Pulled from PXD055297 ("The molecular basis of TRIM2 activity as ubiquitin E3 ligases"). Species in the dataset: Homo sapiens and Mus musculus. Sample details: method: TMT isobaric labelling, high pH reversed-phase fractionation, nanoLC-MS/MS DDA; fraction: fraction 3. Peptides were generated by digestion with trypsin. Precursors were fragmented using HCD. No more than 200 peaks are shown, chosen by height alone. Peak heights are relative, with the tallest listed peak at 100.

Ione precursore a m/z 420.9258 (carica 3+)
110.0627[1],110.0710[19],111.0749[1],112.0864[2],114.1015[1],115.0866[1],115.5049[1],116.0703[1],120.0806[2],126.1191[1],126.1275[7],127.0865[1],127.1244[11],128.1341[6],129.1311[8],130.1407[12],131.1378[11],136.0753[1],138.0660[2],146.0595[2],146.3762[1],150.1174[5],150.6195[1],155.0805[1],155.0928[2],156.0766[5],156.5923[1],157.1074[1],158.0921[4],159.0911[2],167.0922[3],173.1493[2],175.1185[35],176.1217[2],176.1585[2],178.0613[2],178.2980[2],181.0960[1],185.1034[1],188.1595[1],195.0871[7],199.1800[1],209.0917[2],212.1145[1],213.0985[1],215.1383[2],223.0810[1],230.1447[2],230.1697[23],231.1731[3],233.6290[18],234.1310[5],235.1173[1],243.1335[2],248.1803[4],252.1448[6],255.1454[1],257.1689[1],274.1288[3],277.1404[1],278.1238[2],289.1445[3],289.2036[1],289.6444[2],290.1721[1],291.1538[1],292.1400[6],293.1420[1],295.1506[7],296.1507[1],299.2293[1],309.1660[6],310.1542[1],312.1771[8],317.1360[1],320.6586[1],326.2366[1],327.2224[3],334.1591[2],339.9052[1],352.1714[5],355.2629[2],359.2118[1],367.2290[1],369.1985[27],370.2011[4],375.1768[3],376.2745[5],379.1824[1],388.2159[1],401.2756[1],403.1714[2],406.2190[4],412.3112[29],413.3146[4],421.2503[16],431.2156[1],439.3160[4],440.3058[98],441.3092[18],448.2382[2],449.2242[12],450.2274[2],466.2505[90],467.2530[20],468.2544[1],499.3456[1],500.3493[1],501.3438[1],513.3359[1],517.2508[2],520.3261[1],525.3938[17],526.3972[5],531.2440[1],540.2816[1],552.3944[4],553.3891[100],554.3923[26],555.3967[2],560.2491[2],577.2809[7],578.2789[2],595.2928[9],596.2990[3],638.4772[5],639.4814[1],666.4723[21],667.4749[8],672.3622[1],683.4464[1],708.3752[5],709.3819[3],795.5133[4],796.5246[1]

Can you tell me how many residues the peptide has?
9 residues in total.

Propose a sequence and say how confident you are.
[+229.1629]-PLLLEPGHR 99%

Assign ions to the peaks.
553.3891: b3+, 440.3058: b2+, 466.2505: y4+, 175.1185: y1+, 412.3112: a2+, 369.1985: y3+, 554.3923: b3+ M+1, 230.1697: cleaved tag, 666.4723: b4+, 467.2530: y4+ M+1, 110.0710: H immonium, 233.6290: y4++, 441.3092: b2+ M+1, 525.3938: a3+, 449.2242: y4-NH3+, 130.1407: reporter ion, 127.1244: reporter ion, 131.1378: reporter ion, 595.2928: y5+, 667.4749: b4+ M+1, 129.1311: reporter ion, 312.1771: y2+, 126.1275: reporter ion, 295.1506: y2-NH3+, 577.2809: y5-H2O+, 195.0871: GH internal, 292.1400: PGH internal, 128.1341: reporter ion, 352.1714: y3-NH3+, 708.3752: y6+, 234.1310: y4++ M+1, 526.3972: a3+ M+1, 638.4772: a4+, 413.3146: a2+ M+1, 370.2011: y3+ M+1, 795.5133: b5+, 158.0921: y1-NH3+, 327.2224: b1+, 289.1445: y5-H2O++, 596.2990: y5+ M+1, 709.3819: y6+ M+1, 231.1731: cleaved tag M+1, 167.0922: GH-CO internal, 578.2789: y5-H2O+ M+1, 448.2382: y4-H2O+, 450.2274: y4-NH3+ M+1, 112.0864: R-NH3 immonium, 243.1335: LE internal, 555.3967: b3+ M+2, 176.1217: y1+ M+1, 215.1383: LE-CO internal, 289.6444: y5-H2O++ M+1, 156.5923: y2++, 111.0749: H immonium M+1, 468.2544: y4+ M+2, 293.1420: PGH internal M+1, 639.4814: a4+ M+1, 155.0805: PG internal, 157.1074: y1-H2O+, 127.0865: PG-CO internal, 299.2293: a1+, 126.1191: reporter ion, 296.1507: y2-NH3+ M+1, 185.1034: y3++

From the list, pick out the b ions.
b1, b2, b3, b4 and b5.

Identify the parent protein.
Tubulin--tyrosine ligase (TTL, Q8NG68, Homo sapiens), residues 189 to 197 (shared; other genes: 1).